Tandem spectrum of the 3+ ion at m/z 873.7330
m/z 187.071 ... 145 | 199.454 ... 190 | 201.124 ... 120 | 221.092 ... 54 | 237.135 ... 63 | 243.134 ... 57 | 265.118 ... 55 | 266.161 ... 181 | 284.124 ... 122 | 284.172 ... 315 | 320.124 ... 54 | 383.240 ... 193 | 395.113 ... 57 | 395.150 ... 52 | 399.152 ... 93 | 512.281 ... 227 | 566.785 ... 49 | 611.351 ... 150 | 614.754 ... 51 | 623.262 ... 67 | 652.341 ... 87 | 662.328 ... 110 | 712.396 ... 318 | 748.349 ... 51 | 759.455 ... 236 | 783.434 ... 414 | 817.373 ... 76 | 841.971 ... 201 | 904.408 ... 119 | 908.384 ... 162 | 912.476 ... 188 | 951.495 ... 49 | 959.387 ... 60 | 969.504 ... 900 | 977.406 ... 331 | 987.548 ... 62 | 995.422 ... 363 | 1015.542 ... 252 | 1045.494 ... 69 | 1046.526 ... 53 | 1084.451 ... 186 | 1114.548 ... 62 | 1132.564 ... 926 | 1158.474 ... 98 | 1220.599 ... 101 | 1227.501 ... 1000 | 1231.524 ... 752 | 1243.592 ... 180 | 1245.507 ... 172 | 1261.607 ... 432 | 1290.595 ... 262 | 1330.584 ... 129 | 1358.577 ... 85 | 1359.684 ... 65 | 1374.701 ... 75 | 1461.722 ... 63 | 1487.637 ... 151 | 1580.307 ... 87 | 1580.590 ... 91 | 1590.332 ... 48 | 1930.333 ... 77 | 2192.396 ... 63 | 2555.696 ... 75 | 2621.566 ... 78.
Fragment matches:
y2	284.172
y3	383.240
y4	512.281
y5	611.351
y6	712.396
y7	783.434
y8	912.476
y9	969.504
y10	1132.564
y10(2+)	566.785
y11	1261.607
y12	1374.701
y13	1461.722
b7	748.349
b8	908.384
b9	995.422
b10	1158.474
b11	1245.507
b12	1358.577
b13	1487.637
y2-H2O	266.161
y9-H2O	951.495
y10-H2O	1114.548
y11-H2O	1243.592
b9-H2O	977.406
b11-H2O	1227.501
internal GE	187.071
internal SL	201.124
internal YG	221.092
internal VH	237.135
internal LE	243.134
internal TY	265.118
internal PGE	284.124
ID: LPGETYSC(cam)SYSLEYGEATVEVHK
Certainty: 98%
Share of listed intensity explained: 66%
Bond coverage: 15 of 22
Measured neutral mass: 2618.177 Da
Residues whose order the peaks leave open: L1-S7, H22-K23

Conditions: Sample details: organism: Treponema phagedenis; material: cell pellet. Peptides were generated by digestion with trypsin. Instrument for these spectra: Q Exactive.